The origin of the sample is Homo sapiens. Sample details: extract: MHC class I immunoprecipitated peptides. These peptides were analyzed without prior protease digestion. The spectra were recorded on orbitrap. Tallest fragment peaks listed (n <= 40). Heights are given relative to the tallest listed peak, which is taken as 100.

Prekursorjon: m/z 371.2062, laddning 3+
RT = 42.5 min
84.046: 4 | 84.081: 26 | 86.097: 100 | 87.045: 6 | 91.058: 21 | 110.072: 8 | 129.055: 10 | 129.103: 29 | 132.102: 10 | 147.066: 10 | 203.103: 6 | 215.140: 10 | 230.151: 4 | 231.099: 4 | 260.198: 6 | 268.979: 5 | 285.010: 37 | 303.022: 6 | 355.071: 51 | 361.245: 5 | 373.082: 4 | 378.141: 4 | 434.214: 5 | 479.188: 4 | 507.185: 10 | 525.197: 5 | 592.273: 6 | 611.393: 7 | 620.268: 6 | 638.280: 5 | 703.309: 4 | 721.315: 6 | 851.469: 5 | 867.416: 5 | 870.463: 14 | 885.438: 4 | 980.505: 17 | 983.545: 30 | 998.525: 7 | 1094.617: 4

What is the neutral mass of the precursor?
The value is 1110.597 Da, the product of (m/z − 1.00728) and 3.

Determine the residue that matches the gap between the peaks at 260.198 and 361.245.
Measured gap 101.047 versus residue mass 101.048: a match to threonine (T).

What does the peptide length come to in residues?
Length: 9 residues.

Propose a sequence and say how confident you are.
LEEEHITKI
Match confidence: 99%

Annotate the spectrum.
* 84.046 = imm(E-H2O)
* 84.081 = imm(K-NH3)
* 86.097 = imm(L/I)
* 110.072 = imm(H)
* 132.102 = y1
* 215.140 = a2
* 260.198 = y2
* 361.245 = y3
* 525.197 = internal EEEH
* 611.393 = y5
* 620.268 = b5-H2O
* 638.280 = b5
* 851.469 = y7-H2O
* 980.505 = b8
* 998.525 = y8

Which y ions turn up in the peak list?
y1, y2, y3, y5 and y8.